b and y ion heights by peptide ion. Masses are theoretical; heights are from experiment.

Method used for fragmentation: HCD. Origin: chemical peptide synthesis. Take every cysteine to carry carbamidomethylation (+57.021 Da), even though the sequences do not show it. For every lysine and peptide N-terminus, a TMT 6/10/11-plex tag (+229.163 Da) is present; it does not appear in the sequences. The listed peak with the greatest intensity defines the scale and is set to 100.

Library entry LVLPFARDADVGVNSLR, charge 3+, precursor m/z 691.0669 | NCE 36
1. 175.119;38 (y1)
2. 343.254;25 (b1)
3. 442.323;31 (b2)
4. 513.837;12 (b7++)
5. 555.407;62 (b3)
6. 571.350;19 (b8++)
7. 645.368;25 (y6)
8. 664.382;100 (b10++)
9. 713.916;6 (b11++)
10. 742.427;38 (b12++)
11. 744.436;81 (y7)
12. 758.897;19 (y14++)
13. 791.961;25 (b13++)
14. 799.528;12 (b5)
15. 815.439;19 (y15++)
16. 848.983;25 (b14++)
17. 859.463;12 (y8)
18. 864.973;31 (y16++)
19. 870.565;6 (b6)
20. 892.499;19 (b15++)
21. 930.500;25 (y9)
22. 949.041;12 (b16++)
23. 1045.527;25 (y10)

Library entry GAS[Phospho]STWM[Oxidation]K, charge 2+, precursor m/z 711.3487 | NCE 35
1. 287.192;42 (b1)
2. 358.229;54 (b2)
3. 376.276;100 (y1)
4. 523.311;16 (y2)
5. 525.227;8 (b3)
6. 709.390;13 (y3)
7. 713.307;6 (b5)
8. 810.438;7 (y4)
9. 897.470;15 (y5)

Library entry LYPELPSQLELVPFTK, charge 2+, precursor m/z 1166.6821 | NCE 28
1. 343.254;17 (b1)
2. 376.276;9 (y1)
3. 477.323;7 (y2)
4. 506.318;52 (b2)
5. 721.445;100 (y4)
6. 732.413;16 (b4)
7. 744.437;1 (y11++)
8. 820.513;10 (y5)
9. 845.497;45 (b5)
10. 914.027;8 (y14++)
11. 933.597;7 (y6)
12. 942.550;1 (b6)
13. 995.559;12 (y15++)
14. 1029.582;1 (b7)
15. 1062.640;5 (y7)
16. 1175.724;4 (y8)
17. 1270.724;4 (b9)
18. 1399.767;5 (b10)
19. 1487.867;19 (y11)
20. 1512.851;7 (b11)
21. 1600.951;3 (y12)
22. 1611.920;21 (b12)
23. 1827.047;7 (y14)
24. 1990.110;1 (y15)

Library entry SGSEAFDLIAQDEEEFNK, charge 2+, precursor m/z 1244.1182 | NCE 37
1. 317.202;14 (b1)
2. 374.224;10 (b2)
3. 376.276;33 (y1)
4. 461.256;15 (b3)
5. 490.319;27 (y2)
6. 590.298;43 (b4)
7. 637.387;28 (y3)
8. 661.335;32 (b5)
9. 766.430;17 (y4)
10. 808.404;15 (b6)
11. 895.472;10 (y5)
12. 923.431;100 (b7)
13. 1024.515;17 (y6)
14. 1036.515;38 (b8)
15. 1139.542;10 (y7)
16. 1149.599;19 (b9)
17. 1220.636;9 (b10)
18. 1267.600;5 (y8)
19. 1338.637;17 (y9)
20. 1348.695;2 (b11)
21. 1451.722;4 (y10)
22. 1463.722;3 (b12)
23. 1564.806;5 (y11)
24. 1592.764;2 (b13)
25. 1679.833;2 (y12)

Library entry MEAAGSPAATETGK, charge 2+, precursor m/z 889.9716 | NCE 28
1. 361.211;39 (b1)
2. 376.276;19 (y1)
3. 433.297;33 (y2)
4. 490.253;70 (b2)
5. 502.285;3 (y8++)
6. 534.345;44 (y3)
7. 561.290;49 (b3)
8. 632.328;64 (b4)
9. 663.387;19 (y4)
10. 689.349;35 (b5)
11. 764.435;24 (y5)
12. 776.381;100 (b6)
13. 835.472;23 (y6)
14. 906.509;4 (y7)
15. 944.471;16 (b8)
16. 1003.562;97 (y8)
17. 1015.508;15 (b9)
18. 1090.594;18 (y9)
19. 1116.556;5 (b10)
20. 1147.616;37 (y10)
21. 1218.653;23 (y11)
22. 1245.598;14 (b11)
23. 1289.690;22 (y12)
24. 1346.646;5 (b12)
25. 1403.667;4 (b13)
26. 1418.732;11 (y13)

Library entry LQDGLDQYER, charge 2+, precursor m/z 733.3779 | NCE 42
1. 175.119;100 (y1)
2. 304.162;11 (y2)
3. 343.254;48 (b1)
4. 467.225;13 (y3)
5. 471.313;26 (b2)
6. 586.340;56 (b3)
7. 595.283;88 (y4)
8. 643.361;53 (b4)
9. 710.310;6 (y5)
10. 756.445;16 (b5)
11. 823.394;2 (y6)
12. 871.472;44 (b6)
13. 880.416;53 (y7)
14. 995.443;5 (y8)
15. 999.531;10 (b7)
16. 1123.501;4 (y9)

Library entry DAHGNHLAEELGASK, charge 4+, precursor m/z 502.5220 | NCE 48
1. 232.158;2 (y2++)
2. 277.150;7 (b3++)
3. 287.810;2 (b6+++)
4. 305.661;8 (b4++)
5. 325.505;2 (b7+++)
6. 345.197;22 (b1)
7. 349.184;2 (b8+++)
8. 362.682;25 (b5++)
9. 376.276;49 (y1)
10. 392.198;2 (b9+++)
11. 416.234;21 (b2)
12. 431.212;100 (b6++)
13. 463.308;83 (y2)
14. 487.754;20 (b7++)
15. 523.272;19 (b8++)
16. 534.345;14 (y3)
17. 553.293;18 (b3)
18. 587.794;10 (b9++)
19. 591.366;31 (y4)
20. 610.315;17 (b4)
21. 652.315;3 (b10++)
22. 704.450;1 (y5)
23. 724.358;61 (b5)
24. 861.417;5 (b6)

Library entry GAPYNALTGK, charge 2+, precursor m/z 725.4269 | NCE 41
1. 287.192;67 (b1)
2. 358.229;100 (b2)
3. 376.276;25 (y1)
4. 433.297;49 (y2)
5. 455.282;10 (b3)
6. 534.345;69 (y3)
7. 582.335;1 (y9++)
8. 618.345;17 (b4)
9. 647.429;35 (y4)
10. 718.466;30 (y5)
11. 732.388;48 (b5)
12. 803.425;41 (b6)
13. 832.509;22 (y6)
14. 916.509;25 (b7)
15. 995.572;9 (y7)
16. 1017.557;8 (b8)
17. 1074.578;8 (b9)
18. 1092.625;46 (y8)
19. 1163.662;4 (y9)

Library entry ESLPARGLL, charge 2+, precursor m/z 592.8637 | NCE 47
1. 132.102;8 (y1)
2. 245.186;4 (y2)
3. 302.207;1 (y3)
4. 359.213;38 (b1)
5. 442.264;10 (b6++)
6. 446.245;85 (b2)
7. 458.309;5 (y4)
8. 470.774;2 (b7++)
9. 527.316;2 (b8++)
10. 559.329;100 (b3)
11. 626.398;22 (y6)
12. 656.382;7 (b4)
13. 727.419;15 (b5)
14. 739.482;4 (y7)
15. 826.515;16 (y8)

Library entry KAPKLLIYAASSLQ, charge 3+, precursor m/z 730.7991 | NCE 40
1. 147.076;79 (y1)
2. 260.160;23 (y2)
3. 294.218;3 (b1++)
4. 329.736;4 (b2++)
5. 556.892;19 (b4++)
6. 587.428;19 (b1)
7. 613.434;45 (b5++)
8. 658.465;11 (b2)
9. 669.976;100 (b6++)
10. 726.518;93 (b7++)
11. 808.049;61 (b8++)
12. 843.568;51 (b9++)
13. 879.086;27 (b10++)
14. 922.602;9 (b11++)
15. 966.118;1 (b12++)
16. 1338.944;1 (b6)